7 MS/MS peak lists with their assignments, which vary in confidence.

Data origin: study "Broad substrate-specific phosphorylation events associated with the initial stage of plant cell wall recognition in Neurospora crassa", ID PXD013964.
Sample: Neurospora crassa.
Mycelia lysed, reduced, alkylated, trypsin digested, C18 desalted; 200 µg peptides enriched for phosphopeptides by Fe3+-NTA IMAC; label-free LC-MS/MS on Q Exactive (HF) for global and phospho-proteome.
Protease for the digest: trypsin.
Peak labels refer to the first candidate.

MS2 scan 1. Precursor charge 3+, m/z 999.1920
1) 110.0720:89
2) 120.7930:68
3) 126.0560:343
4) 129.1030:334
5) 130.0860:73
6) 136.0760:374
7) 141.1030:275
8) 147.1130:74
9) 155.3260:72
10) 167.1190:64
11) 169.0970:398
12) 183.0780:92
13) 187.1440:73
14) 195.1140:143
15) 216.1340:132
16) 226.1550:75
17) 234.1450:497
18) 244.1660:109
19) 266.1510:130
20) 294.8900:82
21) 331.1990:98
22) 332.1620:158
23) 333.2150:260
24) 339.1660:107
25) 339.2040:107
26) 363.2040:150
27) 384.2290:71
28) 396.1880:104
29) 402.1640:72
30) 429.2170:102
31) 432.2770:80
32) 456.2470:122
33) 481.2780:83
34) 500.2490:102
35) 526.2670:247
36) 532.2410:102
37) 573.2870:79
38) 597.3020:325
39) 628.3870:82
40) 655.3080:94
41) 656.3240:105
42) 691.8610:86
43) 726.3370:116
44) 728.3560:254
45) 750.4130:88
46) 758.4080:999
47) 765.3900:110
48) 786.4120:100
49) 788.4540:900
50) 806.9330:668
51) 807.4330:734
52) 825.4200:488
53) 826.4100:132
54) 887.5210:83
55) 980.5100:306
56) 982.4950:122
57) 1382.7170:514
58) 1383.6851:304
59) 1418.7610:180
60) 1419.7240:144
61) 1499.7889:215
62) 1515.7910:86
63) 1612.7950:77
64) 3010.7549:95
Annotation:
758.4080,y15++
788.4540,y8+
807.4330,y16++ isotope
806.9330,y16++
1382.7170,b14+
234.1450,y2+
169.0970,int PA
136.0760,immonium Y
129.1030,y1-H2O+
597.3020,int PPPAYA
980.5100,b10+
141.1030,int PA-CO
333.2150,y3+
526.2670,int PPPAY
1418.7610,y14+
332.1620,int PAY
363.2040,int PAPP
195.1140,int PP
216.1340,b2+
266.1510,int PAP
456.2470,int PTSAV
532.2410,int PAYEA
500.2490,int PPAYA
429.2170,int PPAY
655.3080,int PPPAYE
691.8610,b14++
1515.7910,y15+
481.2780,b5+
887.5210,y9+
432.2770,y4+
147.1130,y1+
130.0860,y1-NH3+
384.2290,b4+
167.1190,int PP-CO
Best hit: KSPAPPPAYAPAYAPPPAYEAVPTSAVVSK as its M+1 isotope [good, 90%]
Modifications: none; Chemical formula: C141H212N32O40; Protein's organism: Neurospora crassa; Neutral mass: 2994.554 Da (M+1 peak)

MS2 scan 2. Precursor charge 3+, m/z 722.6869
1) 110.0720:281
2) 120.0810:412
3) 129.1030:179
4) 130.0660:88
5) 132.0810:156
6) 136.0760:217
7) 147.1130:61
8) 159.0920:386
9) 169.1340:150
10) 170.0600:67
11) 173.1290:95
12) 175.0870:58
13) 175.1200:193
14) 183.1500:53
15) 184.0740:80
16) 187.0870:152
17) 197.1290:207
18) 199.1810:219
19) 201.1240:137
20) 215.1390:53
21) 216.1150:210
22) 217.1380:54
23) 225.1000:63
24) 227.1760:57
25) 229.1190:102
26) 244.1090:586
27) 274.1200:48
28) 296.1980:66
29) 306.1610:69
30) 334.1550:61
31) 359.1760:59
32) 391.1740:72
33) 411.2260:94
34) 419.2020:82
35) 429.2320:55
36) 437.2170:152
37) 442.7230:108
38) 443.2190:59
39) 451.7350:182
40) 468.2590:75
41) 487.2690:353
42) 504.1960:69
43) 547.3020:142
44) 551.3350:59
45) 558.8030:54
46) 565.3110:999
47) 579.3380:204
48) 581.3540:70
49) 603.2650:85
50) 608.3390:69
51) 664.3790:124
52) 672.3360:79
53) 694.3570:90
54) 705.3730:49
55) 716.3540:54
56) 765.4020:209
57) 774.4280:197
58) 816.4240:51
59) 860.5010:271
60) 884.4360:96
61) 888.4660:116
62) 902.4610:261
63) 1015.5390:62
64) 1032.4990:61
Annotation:
565.3110,y5+
244.1090,b2+
120.0810,immonium F
159.0920,immonium W
110.0720,immonium H
860.5010,y8+
216.1150,a2+
129.1030,y1-H2O+
547.3020,y5-H2O+
664.3790,y6+
419.2020,int PPSH
468.2590,y4+
391.1740,b3+
296.1980,int PVV
147.1130,y1+
Best hit: GWFWADGN[Deamidated]ASAAAPVVPPSHK [tentative, 50%] or GWFWADGNASAAAPVVPPSHK as its M+1 isotope [tentative, 40%]
A deamidated peptide is hard to tell from a heavier isotope of the unmodified one.
Protein's organism: Neurospora crassa; Neutral mass: 2165.039 Da

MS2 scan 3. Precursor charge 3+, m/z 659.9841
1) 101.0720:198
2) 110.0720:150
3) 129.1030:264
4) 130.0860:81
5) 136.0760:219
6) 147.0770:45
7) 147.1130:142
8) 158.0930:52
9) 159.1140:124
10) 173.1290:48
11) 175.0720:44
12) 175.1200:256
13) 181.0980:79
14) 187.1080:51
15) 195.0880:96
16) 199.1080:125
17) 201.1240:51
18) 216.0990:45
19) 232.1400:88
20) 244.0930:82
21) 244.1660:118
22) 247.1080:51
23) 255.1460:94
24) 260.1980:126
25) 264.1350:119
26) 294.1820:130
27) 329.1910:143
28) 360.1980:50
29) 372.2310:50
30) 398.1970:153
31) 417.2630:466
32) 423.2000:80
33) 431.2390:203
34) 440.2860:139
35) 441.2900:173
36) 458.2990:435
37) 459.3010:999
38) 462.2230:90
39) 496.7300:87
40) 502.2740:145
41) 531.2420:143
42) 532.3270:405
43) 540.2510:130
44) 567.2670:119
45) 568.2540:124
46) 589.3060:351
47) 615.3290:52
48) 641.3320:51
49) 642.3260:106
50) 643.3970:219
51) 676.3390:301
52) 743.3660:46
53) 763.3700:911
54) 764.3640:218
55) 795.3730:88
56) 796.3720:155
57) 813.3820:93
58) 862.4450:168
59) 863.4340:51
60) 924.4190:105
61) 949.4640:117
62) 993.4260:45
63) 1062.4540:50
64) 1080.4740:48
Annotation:
763.3700,y8+
589.3060,y6+
676.3390,y7+
175.1200,y1+
136.0760,immonium Y
431.2390,y4+
101.0720,a1+
862.4450,y9+
796.3720,b7-NH3+
398.1970,b7-H2O++
110.0720,immonium H
502.2740,y5+
568.2540,b5-NH3+
159.1140,int SV-CO
264.1350,a2+
567.2670,b5-H2O+
949.4640,y10+
924.4190,b8-NH3+
195.0880,int GH
813.3820,b7+
462.2230,b8-H2O++
232.1400,y2+
795.3730,b7-H2O+
244.0930,int DQ
423.2000,int GHID
158.0930,y1-NH3+
187.1080,int SV
360.1980,y3+
216.0990,int QS
147.0770,int SS-CO
175.0720,int SS
Best hit: QYVGHIDQSSVSSSAAQGR as its M+1 isotope [good, 95%]
Modifications: none; Chemical formula: C81H129N27O31; Protein's organism: Neurospora crassa; Neutral mass: 1976.930 Da (M+1 peak)

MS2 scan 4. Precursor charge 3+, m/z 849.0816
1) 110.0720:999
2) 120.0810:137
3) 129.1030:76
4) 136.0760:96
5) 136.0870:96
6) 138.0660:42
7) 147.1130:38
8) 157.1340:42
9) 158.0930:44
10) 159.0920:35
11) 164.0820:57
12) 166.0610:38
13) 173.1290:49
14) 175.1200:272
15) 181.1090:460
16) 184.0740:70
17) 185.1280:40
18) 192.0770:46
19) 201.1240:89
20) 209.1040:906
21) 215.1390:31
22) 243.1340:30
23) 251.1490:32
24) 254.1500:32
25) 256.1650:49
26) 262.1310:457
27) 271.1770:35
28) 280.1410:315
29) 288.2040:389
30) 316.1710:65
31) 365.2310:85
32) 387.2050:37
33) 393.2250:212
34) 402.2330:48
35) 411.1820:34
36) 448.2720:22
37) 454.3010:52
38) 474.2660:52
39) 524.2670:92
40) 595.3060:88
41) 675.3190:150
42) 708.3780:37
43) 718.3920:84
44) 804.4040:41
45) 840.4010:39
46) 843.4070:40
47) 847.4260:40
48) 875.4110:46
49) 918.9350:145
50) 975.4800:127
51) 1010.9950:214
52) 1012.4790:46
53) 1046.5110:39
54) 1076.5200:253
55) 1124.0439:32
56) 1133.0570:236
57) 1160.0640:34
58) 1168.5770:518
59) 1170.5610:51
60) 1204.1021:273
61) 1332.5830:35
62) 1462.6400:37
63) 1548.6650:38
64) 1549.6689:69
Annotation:
110.0720,immonium H
209.1040,b2+
1168.5770,y21++
181.1090,a2+
262.1310,b3-H2O+
288.2040,y2+
280.1410,b3+
1204.1021,y22++
175.1200,y1+
1076.5200,y19++
1133.0570,y20++
1010.9950,y18++
393.2250,b4+
675.3190,y11++
918.9350,y16++
975.4800,y17++
524.2670,b5+
201.1240,int LS
595.3060,b6+
365.2310,a4+
718.3920,y6+
1549.6689,y13-NH3+ isotope
316.1710,int ALM
474.2660,y4+
173.1290,int LS-CO
256.1650,int AAL
875.4110,y15++
158.0930,y1-NH3+
157.1340,int AL-CO
185.1280,int AL
847.4260,y7+
840.4010,b16-H2O++
1548.6650,y13-NH3+
387.2050,int AALM
271.1770,y2-NH3+
1160.0640,y21-NH3++
1124.0439,y20-H2O++
215.1390,int EL-CO
243.1340,int EL
Best hit: HAALMALSAISEGC[Carbamidomethyl]REEMIGELR as its M+1 isotope [firm, 99%]
Modifications: carbamidomethylation on C14; Chemical formula: C105H178N32O35S3; Protein's organism: Neurospora crassa; Neutral mass: 2544.223 Da (M+1 peak)

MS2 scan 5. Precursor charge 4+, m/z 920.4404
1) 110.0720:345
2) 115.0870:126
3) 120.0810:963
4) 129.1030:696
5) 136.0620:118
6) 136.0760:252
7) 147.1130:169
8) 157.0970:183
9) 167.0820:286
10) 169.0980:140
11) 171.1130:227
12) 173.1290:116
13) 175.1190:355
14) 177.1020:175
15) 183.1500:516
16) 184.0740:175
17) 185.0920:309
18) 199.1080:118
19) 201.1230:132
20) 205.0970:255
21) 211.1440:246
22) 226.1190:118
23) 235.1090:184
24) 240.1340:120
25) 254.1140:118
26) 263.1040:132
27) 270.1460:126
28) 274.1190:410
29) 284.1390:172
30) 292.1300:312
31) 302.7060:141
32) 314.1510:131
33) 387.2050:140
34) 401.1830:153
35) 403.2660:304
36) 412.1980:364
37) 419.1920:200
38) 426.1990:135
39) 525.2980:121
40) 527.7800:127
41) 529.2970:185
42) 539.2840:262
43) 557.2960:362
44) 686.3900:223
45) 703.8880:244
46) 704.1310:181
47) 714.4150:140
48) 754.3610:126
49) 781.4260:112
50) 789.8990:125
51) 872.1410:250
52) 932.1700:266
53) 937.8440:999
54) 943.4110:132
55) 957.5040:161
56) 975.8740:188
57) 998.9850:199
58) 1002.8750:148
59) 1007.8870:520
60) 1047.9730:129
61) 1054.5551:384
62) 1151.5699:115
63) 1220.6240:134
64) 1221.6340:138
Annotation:
120.0810,immonium F
129.1030,y1-H2O+
274.1190,b3-H2O+
1054.5551,y11+
412.1980,int PWQ
292.1300,b3+
403.2660,y4+
205.0970,b2+
686.3900,y7+
419.1920,int PSFS
998.9850,y21-H3PO4++
177.1020,a2+
147.1130,y1+
957.5040,y10+
1221.6340,y13-H3PO4+ isotope
1220.6240,y13-H3PO4+
1047.9730,y21++
527.7800,y11++
789.8990,y17-H3PO4++
Best hit: GFSLPWQINDGVLGVPSFSPSSSPS[Phospho]PPSSPADAGKK as its M+1 isotope [speculative, 35%] or GFSLPWQINDGVLGVPSFSPSSS[Phospho]PSPPSSPADAGKK as its M+1 isotope [speculative, 20%] or GFSLPWQINDGVLGVPSFSPSS[Phospho]SPSPPSSPADAGKK as its M+1 isotope [speculative, 10%] or GFSLPWQINDGVLGVPSFSPS[Phospho]SSPSPPSSPADAGKK as its M+1 isotope [speculative, 10%]
Localization is not certain.
Neutral mass: 3677.732 Da (M+1 peak)

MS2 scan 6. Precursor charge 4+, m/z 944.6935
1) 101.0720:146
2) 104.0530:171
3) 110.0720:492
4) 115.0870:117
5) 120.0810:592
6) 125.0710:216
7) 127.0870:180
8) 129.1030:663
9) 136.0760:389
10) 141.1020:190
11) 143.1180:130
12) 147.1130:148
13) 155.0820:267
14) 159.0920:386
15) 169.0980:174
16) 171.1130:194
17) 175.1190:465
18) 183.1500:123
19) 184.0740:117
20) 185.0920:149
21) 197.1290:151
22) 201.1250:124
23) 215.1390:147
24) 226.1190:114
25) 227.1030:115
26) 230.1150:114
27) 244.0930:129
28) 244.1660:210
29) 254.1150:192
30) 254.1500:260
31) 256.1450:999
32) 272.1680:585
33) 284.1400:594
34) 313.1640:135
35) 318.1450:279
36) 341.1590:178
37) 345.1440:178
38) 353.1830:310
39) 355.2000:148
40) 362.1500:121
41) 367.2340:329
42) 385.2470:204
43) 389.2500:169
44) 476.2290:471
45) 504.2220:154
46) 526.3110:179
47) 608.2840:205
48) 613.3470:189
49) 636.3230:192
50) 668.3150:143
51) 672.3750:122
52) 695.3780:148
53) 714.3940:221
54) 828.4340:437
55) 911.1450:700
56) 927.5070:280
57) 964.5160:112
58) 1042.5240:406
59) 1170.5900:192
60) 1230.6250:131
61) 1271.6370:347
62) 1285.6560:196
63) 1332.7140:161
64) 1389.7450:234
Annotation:
120.0810,immonium F
110.0720,immonium H
476.2290,a4+
175.1190,y1+
828.4340,y7+
1042.5240,y9+
136.0760,immonium Y
159.0920,immonium W
1271.6370,y11+
927.5070,y8+
318.1450,b3+
714.3940,y6+
636.3230,y11++
1170.5900,y10+
613.3470,y5+
526.3110,y4+
341.1590,int GPW
345.1440,int TQD
104.0530,immonium M
389.2500,y3+
504.2220,b4+
355.2000,int PEK
101.0720,immonium Q
672.3750,int PEKFGL
Best hit: YGPWPSS[Phospho]VPEKFGLESSSLGMSVTQDVNTSHTLR as its M+2 isotope [speculative, 25%] or YGPWPSSVPEKFGLESSS[Phospho]LGMSVTQDVNTSHTLR as its M+2 isotope [speculative, 15%] or YGPWPS[Phospho]SVPEKFGLESSSLGMSVTQDVNTSHTLR as its M+2 isotope [speculative, 15%] or YGPWPSSVPEKFGLES[Phospho]SSLGMSVTQDVNTSHTLR as its M+2 isotope [speculative, 15%]
Localization is not certain.
Neutral mass: 3774.745 Da (M+2 peak)

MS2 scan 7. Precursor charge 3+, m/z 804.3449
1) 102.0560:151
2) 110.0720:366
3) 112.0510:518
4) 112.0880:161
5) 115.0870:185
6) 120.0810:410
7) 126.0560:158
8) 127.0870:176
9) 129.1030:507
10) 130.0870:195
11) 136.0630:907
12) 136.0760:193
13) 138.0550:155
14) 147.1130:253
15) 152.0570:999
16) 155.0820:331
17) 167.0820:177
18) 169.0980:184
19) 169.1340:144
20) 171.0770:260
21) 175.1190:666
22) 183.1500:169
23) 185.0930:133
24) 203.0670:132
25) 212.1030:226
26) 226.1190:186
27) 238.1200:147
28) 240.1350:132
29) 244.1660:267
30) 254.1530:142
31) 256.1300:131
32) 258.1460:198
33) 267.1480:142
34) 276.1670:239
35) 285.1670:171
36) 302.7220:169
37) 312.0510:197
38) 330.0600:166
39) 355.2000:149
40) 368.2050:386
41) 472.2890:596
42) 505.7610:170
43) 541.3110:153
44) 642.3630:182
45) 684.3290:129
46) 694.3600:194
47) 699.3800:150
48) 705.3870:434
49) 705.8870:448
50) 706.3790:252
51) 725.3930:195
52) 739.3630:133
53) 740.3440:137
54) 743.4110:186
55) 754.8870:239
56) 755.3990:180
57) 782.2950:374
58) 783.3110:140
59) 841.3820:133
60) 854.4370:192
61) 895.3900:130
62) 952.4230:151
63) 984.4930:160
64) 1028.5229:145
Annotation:
175.1190,y1+
472.2890,y4+
368.2050,b3-H3PO4+
782.2950,b7+
276.1670,y2+
212.1030,int GPG
258.1460,int LGS
854.4370,b9-H3PO4+
743.4110,y7-H3PO4+
642.3630,y6-H3PO4+
285.1670,b2+
112.0880,immonium R-NH3
541.3110,y5-H3PO4+
1028.5229,y10-H3PO4+
841.3820,y7+
240.1350,int LGS-H2O
895.3900,b8+
684.3290,b7-H3PO4+
Best hit: RQT[Phospho]GMGALGSTSGPGMTTS[Phospho]PVTR as its M+1 isotope [firm, 98%]
Modifications: phosphorylation on T3 and phosphorylation on S19; Chemical formula: C90H158N30O39P2S2; Protein's organism: Neurospora crassa; Neutral mass: 2410.013 Da (M+1 peak)